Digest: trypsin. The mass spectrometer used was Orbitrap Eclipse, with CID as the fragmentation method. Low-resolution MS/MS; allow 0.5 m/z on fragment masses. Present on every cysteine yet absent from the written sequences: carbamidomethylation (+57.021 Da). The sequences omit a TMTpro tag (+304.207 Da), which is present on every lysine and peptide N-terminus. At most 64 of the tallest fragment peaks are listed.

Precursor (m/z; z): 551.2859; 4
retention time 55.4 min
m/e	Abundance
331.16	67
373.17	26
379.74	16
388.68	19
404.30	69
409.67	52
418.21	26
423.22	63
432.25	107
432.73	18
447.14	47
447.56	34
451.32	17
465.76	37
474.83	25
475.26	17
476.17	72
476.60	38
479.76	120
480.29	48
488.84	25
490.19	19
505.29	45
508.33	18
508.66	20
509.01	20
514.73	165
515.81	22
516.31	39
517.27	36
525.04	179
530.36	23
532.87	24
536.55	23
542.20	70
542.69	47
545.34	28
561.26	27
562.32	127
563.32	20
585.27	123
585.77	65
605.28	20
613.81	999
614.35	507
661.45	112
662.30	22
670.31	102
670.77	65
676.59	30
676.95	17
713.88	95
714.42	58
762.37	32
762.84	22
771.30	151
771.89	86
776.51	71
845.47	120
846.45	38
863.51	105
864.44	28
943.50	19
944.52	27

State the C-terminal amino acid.
Arginine, symbol R.

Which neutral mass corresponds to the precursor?
With 1.00728 as the proton mass, (m/z − 1.00728) × 4 = 2201.114 Da.

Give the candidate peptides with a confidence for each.
VTGVDSLGGYNHHALSDR
Confidence: high, 99%
Other candidates: none

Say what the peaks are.
| m/z | ion |
|---|---|
| 561.26 | y5 |
| 585.27 | y10++ |
| 613.81 | y11++ |
| 670.31 | y12++ |
| 713.88 | y13++ |
| 771.30 | y14++ |
| 514.73 | y14+++ |
| 404.30 | b1 |
| 505.29 | b2 |
| 562.32 | b3 |
| 661.45 | b4 |
| 776.51 | b5 |
| 863.51 | b6 |
| 432.25 | b6++ |
| 845.47 | b6-H2O |
| 563.32 | b3 isotope |
| 662.30 | b4 isotope |
| 846.45 | b6-H2O isotope |
| 864.44 | b6 isotope |

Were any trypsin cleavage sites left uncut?
No site was missed.

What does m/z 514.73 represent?
Identity of m/z 514.73: y14+++ - the last 14 residues (DSLGGYNHHALSDR), charge 3+.

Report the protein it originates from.
UDP-N-acetylglucosamine 1-carboxyvinyltransferase (murA, A0A291Q9L6), residues 224 to 241.

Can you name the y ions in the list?
y5, y10, y11, y12, y13 and y14.